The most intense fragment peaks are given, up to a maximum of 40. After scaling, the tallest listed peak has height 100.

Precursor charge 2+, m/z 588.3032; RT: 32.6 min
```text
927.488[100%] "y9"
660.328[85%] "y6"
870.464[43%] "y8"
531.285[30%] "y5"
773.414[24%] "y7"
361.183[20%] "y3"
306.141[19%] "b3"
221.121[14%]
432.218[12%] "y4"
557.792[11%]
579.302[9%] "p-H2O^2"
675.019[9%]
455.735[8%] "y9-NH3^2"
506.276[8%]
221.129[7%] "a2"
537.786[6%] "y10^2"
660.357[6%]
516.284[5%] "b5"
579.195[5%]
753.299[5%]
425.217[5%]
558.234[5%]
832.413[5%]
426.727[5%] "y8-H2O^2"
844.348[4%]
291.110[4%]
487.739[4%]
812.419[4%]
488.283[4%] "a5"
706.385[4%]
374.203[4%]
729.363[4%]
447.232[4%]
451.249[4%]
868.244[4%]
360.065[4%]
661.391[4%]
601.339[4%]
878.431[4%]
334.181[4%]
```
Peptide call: TFGPIEVAADR (prob. 0.99)
PTMs: none | Mass error: -5.4 ppm | Matched intensity: 74% | Backbone bonds with an ion: 8 of 10 | Protein match: Fumarate hydratase class II (fumC, Q9A6I5) | Location: 10-20 | Organism: Caulobacter vibrioides | Peptide ends: one end was not made by the enzyme | Order not fixed by the main ion series: A9-R11

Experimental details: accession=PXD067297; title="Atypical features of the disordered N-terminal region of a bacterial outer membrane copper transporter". Sampled organism(s): Caulobacter vibrioides NA1000. Sample details: strain: NA1000; medium: PYE. Digestion enzyme: trypsin. The data come from timsTOF Pro.